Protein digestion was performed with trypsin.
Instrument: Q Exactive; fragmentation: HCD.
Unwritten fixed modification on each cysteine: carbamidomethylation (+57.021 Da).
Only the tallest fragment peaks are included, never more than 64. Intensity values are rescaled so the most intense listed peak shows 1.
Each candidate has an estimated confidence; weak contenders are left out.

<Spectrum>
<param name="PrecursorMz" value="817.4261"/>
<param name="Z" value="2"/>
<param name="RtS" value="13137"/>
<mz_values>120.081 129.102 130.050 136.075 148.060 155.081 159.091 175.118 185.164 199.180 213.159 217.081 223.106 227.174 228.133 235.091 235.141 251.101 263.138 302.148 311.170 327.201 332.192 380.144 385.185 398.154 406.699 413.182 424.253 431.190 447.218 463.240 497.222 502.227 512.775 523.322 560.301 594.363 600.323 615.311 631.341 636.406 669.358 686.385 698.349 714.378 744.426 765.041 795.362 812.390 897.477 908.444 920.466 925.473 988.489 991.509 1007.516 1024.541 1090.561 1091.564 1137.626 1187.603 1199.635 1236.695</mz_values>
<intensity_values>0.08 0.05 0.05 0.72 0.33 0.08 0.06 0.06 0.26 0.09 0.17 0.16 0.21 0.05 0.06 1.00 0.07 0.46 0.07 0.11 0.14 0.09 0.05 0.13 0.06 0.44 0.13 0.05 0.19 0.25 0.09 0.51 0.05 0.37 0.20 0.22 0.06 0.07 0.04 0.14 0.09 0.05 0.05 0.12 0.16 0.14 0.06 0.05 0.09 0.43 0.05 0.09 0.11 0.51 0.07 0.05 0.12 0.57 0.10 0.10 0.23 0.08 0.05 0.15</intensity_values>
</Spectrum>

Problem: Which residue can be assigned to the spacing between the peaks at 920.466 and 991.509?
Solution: The gap comes to 71.043. The residue that fits is alanine (A), residue mass 71.037.

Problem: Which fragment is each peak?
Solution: 148.060 -> y1, 235.091 -> y2, 398.154 -> y3, 497.222 -> y4, 920.466 -> y8, 991.509 -> y9, 213.159 -> b2, 714.378 -> b7, 1024.541 -> b10, 1137.626 -> b11, 1236.695 -> b12, 130.050 -> y1-H2O, 217.081 -> y2-H2O, 380.144 -> y3-H2O, 1007.516 -> b10-NH3, 185.164 -> a2, 686.385 -> a7, 155.081 -> internal PG, 223.106 -> internal YS-CO, 228.133 -> internal NL, 235.141 -> internal VY-CO, 251.101 -> internal YS, 263.138 -> internal VY, 302.148 -> internal PGF, 311.170 -> internal PVN, 327.201 -> internal VNL, 424.253 -> internal PVNL, 431.190 -> internal PGFE, 502.227 -> internal PGFEA, 523.322 -> internal PVNLV, 120.081 -> immonium F, 136.075 -> immonium Y

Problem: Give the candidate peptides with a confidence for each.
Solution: LVPGFEAPVNLVYSE, fairly confident; LVPGFEAPNVLVYSE, doubtful
The peaks leave doubt about the order of one residue pair.

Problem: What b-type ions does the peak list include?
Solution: b2, b7, b10, b11 and b12.